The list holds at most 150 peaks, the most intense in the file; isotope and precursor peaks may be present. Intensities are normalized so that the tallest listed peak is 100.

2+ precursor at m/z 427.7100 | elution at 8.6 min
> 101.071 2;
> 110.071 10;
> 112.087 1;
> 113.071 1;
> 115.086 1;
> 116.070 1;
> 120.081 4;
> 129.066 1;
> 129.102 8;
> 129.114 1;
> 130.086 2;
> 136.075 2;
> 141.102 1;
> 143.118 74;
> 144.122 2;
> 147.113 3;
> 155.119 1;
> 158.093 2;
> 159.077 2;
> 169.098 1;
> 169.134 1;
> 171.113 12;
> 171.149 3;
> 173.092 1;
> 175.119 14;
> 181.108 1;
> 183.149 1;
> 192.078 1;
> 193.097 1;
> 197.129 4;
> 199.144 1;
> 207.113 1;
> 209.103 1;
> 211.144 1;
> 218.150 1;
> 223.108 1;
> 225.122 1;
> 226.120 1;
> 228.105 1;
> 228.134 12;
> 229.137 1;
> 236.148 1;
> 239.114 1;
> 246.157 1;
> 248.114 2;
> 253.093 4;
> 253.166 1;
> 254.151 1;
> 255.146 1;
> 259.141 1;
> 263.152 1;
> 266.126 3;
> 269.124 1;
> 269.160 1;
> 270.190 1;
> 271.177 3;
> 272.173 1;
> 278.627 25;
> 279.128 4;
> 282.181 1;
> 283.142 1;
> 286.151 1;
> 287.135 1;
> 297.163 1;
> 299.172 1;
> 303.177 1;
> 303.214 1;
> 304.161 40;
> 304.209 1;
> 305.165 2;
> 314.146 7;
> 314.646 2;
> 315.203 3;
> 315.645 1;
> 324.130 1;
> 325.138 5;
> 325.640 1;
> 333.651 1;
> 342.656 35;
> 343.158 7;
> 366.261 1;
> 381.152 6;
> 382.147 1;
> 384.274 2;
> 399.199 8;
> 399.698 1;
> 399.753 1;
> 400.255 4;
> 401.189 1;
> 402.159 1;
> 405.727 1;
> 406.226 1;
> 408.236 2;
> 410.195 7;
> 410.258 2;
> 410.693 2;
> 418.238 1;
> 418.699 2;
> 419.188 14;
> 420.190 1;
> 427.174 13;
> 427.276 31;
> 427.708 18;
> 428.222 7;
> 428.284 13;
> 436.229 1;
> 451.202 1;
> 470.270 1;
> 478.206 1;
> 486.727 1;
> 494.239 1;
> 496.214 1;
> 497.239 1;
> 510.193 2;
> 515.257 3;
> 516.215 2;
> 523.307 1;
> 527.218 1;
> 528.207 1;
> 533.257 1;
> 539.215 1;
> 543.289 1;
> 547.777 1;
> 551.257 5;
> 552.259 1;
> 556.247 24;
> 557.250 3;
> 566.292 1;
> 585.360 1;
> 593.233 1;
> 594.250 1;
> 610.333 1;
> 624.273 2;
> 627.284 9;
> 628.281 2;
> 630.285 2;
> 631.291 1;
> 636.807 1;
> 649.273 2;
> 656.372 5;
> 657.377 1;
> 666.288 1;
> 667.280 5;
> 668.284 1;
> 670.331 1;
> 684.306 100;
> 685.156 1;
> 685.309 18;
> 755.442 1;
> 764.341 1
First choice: GIGAHDER (secure, 99%)
Modifications: none | Cleavages seen: 7 of 7 | From protein: Hyalurononglucosaminidase (Amuc_0052, B2ULA9) | Residues whose order the peaks leave open: none
Matched peaks: 101.071 [int. GA-CO]; 110.071 [immonium H]; 112.087 [immonium R-NH3]; 129.066 [int. GA]; 129.114 [immonium R]; 143.118 [a2]; 144.122 [a2 M+1]; 158.093 [y1-NH3]; 171.113 [b2]; 175.119 [y1]; 181.108 [int. AH-CO]; 209.103 [int. AH]; 228.134 [b3]; 229.137 [b3 M+1]; 253.093 [int. HD]; 266.126 [int. GAH]; 271.177 [a4]; 278.627 [y4++]; 279.128 [y4++ M+1]; 286.151 [y2-H2O]; 287.135 [y2-NH3]; 299.172 [b4]; 304.161 [y2]; 305.165 [y2 M+1]; 314.146 [y5++]; 314.646 [y5++ M+1]; 324.130 [int. AHD]; 333.651 [y6-H2O++]; 342.656 [y6++]; 343.158 [y6++ M+1]; 381.152 [int. GAHD]; 399.199 [y7++]; 399.698 [y7++ M+1]; 402.159 [y3-NH3]; 408.236 [a5]; 419.188 [y3]; 420.190 [y3 M+1]; 427.708 [p++]; 436.229 [b5]; 539.215 [y4-NH3]; 551.257 [b6]; 552.259 [b6 M+1]; 556.247 [y4]; 557.250 [y4 M+1]; 627.284 [y5]; 667.280 [y6-NH3]; 668.284 [y6-NH3 M+1]; 684.306 [y6]; 685.309 [y6 M+1]

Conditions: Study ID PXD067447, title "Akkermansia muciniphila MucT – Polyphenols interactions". This one is from Akkermansia muciniphila ATCC BAA-835. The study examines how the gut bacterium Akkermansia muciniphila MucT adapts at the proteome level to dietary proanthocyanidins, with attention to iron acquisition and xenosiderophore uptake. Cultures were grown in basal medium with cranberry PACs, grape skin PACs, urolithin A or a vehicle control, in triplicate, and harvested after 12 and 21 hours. Recorded for this sample: strain: MucT (ATCC BAA-835); material: cells; medium: basal medium; treatment: vehicle control; time: 21 h. Proteolytic enzyme: trypsin. Instrument: Orbitrap Exploris 480 (fragmentation by HCD).